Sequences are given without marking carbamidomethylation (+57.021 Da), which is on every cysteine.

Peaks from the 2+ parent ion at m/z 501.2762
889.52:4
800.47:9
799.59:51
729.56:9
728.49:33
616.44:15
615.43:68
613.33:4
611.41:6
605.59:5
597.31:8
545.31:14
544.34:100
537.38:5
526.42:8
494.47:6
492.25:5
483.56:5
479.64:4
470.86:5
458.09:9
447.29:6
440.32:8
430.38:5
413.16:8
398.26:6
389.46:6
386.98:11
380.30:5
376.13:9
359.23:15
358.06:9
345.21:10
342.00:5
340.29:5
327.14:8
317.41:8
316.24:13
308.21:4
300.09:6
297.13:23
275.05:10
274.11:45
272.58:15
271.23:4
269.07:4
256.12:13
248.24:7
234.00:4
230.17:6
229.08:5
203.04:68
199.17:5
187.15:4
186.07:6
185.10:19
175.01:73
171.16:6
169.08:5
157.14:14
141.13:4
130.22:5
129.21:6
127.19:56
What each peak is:
y2 248.24
y3 376.13
y4 447.29
y5 544.34
y5^2+ 272.58
y6 615.43
y6^2+ 308.21
y7 728.49
y8 799.59
b2 203.04
b3 274.11
b4 386.98
b5 458.09
y2-18 230.17
y3-18 358.06
y5-18 526.42
y6-18 597.31
b2-18 185.10
b3-18 256.12
b5-18 440.32
b6-18 537.38
a2 175.01
a4 or y3-17 359.23
y5 13C 545.31
y6 13C 616.44
y7 13C 729.56
y8 13C 800.47
Match: AMALAPAQTK
Match confidence: 0.99
Formula: C43H76N12O13S; Error: +0.3 ppm; Explained intensity: 69%; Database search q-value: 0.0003; Protein: Gamma-glutamyl phosphate reductase (proA, A9W6Q2); Residues: 33-42; Species: Methylorubrum extorquens

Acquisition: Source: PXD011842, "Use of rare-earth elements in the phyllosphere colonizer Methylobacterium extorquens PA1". The sample under study is from Methylorubrum extorquens PA1. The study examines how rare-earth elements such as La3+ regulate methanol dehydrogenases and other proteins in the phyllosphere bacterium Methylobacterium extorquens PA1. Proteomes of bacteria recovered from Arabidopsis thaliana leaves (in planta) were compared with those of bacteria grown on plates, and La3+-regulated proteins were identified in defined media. The sample: strain: PA1; material: bacterial cells. Digested with trypsin. The instrument was Orbitrap Fusion, and the fragmentation method was HCD. Fragment masses are of low resolution, good to about 0.5 m/z.